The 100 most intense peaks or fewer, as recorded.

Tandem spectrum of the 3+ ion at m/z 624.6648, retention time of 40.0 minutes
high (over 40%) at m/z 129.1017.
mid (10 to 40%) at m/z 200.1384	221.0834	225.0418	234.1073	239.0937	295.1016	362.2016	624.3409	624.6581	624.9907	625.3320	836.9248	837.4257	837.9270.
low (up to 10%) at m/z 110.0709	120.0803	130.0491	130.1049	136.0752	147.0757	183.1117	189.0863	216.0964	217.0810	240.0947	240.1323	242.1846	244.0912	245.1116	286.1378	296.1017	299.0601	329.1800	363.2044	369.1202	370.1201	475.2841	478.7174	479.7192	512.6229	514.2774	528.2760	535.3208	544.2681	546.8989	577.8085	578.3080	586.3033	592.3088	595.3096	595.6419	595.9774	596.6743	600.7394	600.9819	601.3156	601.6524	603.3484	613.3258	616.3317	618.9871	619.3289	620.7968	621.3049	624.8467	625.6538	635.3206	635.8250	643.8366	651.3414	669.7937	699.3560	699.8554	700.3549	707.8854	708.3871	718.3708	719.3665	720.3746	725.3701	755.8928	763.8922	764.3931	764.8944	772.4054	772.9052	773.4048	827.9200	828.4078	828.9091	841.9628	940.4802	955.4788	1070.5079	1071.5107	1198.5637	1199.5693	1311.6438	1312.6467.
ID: AKEELERQAVDQIKSQ
Probability: 99%
Modifications: none
Chemical formula: C78H134N24O29
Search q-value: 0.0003
Protein match: Ezrin (EZR, P15311)
Position in protein: 399-414
Neutral mass: 1870.973 Da
Stretches of unproven order: E6-A9
Interpreted peaks:
* 837.4257 = y14(2+)+i
* 836.9248 = y14(2+)
* 624.6581 = precursor(3+)
* 624.9907 = precursor(3+)+i
* 234.1073 = y2
* 200.1384 = b2
* 362.2016 = y3
* 837.9270 = y14(2+)+2i
* 772.4054 = y13(2+)
* 763.8922 = y13-17(2+)
* 601.3156 = y15(3+)+i
* 718.3708 = y6
* 600.9819 = y15(3+)
* 147.0757 = y1
* 699.3560 = b12(2+)
* 764.3931 = y13-17(2+)+i
* 772.9052 = y13(2+)+i
* 329.1800 = b3
* 755.8928 = b13(2+)
* 699.8554 = b12(2+)+i
* 707.8854 = y12(2+)
* 618.9871 = precursor-17(3+)
* 828.4078 = y14-17(2+)
* 217.0810 = y2-17
* 708.3871 = y12(2+)+i
* 828.9091 = y14-17(2+)+i
* 700.3549 = b12(2+)+2i
* 603.3484 = y5
* 578.3080 = y10-17(2+)
* 651.3414 = y11(2+)
* 528.2760 = b9(2+)
* 635.3206 = b11(2+)
* 764.8944 = y13-17(2+)+2i
* 773.4048 = y13(2+)+2i
* 130.0491 = y1-17
* 577.8085 = b10(2+)
* 635.8250 = b11(2+)+i
* 363.2044 = y3+i
* 475.2841 = y4
* 827.9200 = y14-18(2+)
* 183.1117 = b2-17
* 216.0964 = y2-18
* 286.1378 = internal-AVD
* 601.6524 = y15(3+)+2i

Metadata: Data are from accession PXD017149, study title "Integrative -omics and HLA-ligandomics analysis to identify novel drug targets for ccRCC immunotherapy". Organism: Homo sapiens. Experimental condition: material: tumor tissue; clinical group: clear cell renal cell carcinoma; extract: HLA class II peptides (Tü39 and L243 immunoprecipitation). Measurement was carried out with no protease digestion. The measurements used LTQ Orbitrap as the mass spectrometer and HCD for fragmentation.